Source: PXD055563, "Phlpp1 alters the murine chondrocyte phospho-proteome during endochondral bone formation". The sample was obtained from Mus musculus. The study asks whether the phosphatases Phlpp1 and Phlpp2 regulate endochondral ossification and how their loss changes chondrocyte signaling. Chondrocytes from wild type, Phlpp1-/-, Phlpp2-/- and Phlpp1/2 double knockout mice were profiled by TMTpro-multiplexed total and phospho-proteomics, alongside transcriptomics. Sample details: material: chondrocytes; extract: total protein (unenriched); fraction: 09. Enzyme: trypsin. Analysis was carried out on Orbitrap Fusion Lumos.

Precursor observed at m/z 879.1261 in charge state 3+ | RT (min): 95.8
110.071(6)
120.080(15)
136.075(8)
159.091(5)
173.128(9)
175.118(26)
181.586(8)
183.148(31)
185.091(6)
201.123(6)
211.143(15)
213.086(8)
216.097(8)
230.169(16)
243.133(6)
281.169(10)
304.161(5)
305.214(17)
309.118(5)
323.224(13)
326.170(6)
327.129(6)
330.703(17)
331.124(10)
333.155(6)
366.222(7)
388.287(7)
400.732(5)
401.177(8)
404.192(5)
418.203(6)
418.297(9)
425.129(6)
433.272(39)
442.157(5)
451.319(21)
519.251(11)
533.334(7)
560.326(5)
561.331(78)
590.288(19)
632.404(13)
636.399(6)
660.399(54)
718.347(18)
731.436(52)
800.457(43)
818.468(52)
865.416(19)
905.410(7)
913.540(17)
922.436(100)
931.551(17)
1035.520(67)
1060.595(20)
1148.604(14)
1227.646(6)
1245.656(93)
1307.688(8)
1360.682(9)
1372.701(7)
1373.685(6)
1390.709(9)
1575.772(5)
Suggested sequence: (+304.21)-QQVASLETNDPILGFQATNER [0.99]
PTMs: a TMTpro tag on the N-terminus
Calculated mass: 2634.3574 Da
Intensity explained: 85%
Bond coverage: 19 of 20
Source protein: NudC domain-containing protein 1 (Nudcd1, Q6PIP5)
Position in protein: 544-564
Organism: Mus musculus
Marked peaks: 922.436 (y8), 1245.656 (y11), 561.331 (b2), 1035.520 (y9), 660.399 (b3), 731.436 (b4), 818.468 (b5), 800.457 (b5-H2O), 433.272 (b1), 183.148 (internal-PI-CO), 175.118 (y1), 1060.595 (b7), 590.288 (y5), 865.416 (y7), 718.347 (y6), 931.551 (b6), 913.540 (b6-H2O), 305.214 (cleaved tag), 120.080 (immonium F), 211.143 (internal-PI), 1148.604 (y10), 632.404 (a3), 519.251 (y4), 331.124 (internal-TND), 1390.709 (b10), 173.128 (internal-SL-CO), 1360.682 (y12), 213.086 (internal-DP), 216.097 (internal-TN), 401.177 (y3-NH3), 1372.701 (b10-H2O), 533.334 (a2), 905.410 (y8-NH3), 243.133 (internal-LE), 418.203 (y3), 327.129 (internal-NDP), 1227.646 (y11-H2O), 333.155 (internal-GFQ), 201.123 (internal-SL), 326.170 (internal-DPI), 1373.685 (b10-NH3), 185.091 (internal-DP-CO), 304.161 (y2), 1575.772 (y14), 404.192 (internal-GFQA)